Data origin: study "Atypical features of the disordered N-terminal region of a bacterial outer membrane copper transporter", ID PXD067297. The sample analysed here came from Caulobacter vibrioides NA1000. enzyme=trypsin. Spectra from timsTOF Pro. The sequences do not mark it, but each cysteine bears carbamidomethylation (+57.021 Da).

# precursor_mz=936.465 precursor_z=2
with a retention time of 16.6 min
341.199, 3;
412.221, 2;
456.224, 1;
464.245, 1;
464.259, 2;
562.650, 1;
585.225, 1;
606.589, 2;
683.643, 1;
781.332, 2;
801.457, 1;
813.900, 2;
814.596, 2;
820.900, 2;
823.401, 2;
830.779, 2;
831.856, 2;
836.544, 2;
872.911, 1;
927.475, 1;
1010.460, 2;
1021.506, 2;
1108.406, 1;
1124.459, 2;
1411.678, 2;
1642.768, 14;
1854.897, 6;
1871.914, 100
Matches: unidentified
Neutral mass: 1870.915 Da